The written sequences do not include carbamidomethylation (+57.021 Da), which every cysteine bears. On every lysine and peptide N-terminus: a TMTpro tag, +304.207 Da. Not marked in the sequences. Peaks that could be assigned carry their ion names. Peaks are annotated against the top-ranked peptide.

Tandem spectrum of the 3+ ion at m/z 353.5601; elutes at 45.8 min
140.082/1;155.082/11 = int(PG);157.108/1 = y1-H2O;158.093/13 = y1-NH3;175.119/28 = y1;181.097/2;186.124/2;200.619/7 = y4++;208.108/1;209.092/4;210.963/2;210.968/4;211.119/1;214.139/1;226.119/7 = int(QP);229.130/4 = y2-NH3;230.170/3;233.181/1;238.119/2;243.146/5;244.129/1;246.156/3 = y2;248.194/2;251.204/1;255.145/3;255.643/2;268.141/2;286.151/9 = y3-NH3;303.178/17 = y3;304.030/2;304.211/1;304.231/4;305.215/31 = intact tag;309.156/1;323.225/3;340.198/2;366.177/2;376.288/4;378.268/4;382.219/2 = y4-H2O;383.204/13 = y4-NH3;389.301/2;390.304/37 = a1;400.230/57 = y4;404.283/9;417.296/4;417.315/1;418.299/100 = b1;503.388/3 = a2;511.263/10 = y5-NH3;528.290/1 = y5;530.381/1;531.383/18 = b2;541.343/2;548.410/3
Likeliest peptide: LLQPGAR
Assignment confidence: 0.99
Modifications: only the fixed ones; Calculated monoisotopic mass: 1057.6569 Da; Explained intensity: 81%; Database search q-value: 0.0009; Protein's organism: Rattus norvegicus

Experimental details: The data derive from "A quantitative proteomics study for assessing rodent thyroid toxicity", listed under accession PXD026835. The specimen is from Rattus norvegicus. Recorded for this sample: strain: Wistar (RjHan:WI), male; material: liver; fraction: 1. Proteins were proteolysed with trypsin. Instrument used: Q Exactive HF. Fragmentation used: HCD.